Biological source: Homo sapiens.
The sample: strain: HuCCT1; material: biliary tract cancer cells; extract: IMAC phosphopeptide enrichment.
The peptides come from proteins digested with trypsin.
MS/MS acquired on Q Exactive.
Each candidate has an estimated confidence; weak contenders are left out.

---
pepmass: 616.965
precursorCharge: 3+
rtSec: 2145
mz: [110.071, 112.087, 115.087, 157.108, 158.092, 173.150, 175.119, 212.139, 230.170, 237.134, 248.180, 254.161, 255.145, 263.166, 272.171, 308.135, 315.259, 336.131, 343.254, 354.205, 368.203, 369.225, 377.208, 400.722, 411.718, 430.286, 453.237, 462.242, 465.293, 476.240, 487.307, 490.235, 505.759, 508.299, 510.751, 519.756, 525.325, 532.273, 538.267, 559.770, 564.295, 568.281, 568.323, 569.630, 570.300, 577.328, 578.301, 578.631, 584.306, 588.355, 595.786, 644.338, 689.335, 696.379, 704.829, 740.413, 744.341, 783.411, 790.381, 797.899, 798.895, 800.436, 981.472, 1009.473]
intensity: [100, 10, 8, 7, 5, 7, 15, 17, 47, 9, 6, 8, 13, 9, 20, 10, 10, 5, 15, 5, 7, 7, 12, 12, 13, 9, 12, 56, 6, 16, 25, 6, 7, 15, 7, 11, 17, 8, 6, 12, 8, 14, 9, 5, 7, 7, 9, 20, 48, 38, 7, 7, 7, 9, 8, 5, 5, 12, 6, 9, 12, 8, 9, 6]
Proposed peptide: [+229.1629]-LSGEHS[+79.9663]ESSTPRPR (99%)
Formula: C70[13C]4H123N23[15N]O29P | Calculated monoisotopic mass: 1847.8730 Da | Matched intensity: 57% | From protein: Pogo transposable element with ZNF domain (POGZ, Q7Z3K3) | Protein positions: 1359-1372 | Neutral mass: 1847.873 Da
Peak annotations: 110.071 immonium H, 584.306 precursor-H3PO4+++, 230.170 tag ion, 487.307 b3, 272.171 y2, 525.325 y4, 476.240 b7-H3PO4++, 508.299 y4-NH3, 175.119 y1, 343.254 b1, 568.281 y10-H3PO4++, 255.145 y2-NH3, 411.718 b6-H3PO4++, 400.722 y7++, 377.208 b5++, 783.411 y7-NH3, 519.756 b8-H3PO4++, 315.259 a1, 112.087 immonium R-NH3, 430.286 b2, 696.379 y6-NH3, 263.166 y4++, 800.436 y7, 254.161 y2-H2O, 704.829 y13-H3PO4++, 368.203 b5-H2O++, 157.108 y1-H2O, 158.092 y1-NH3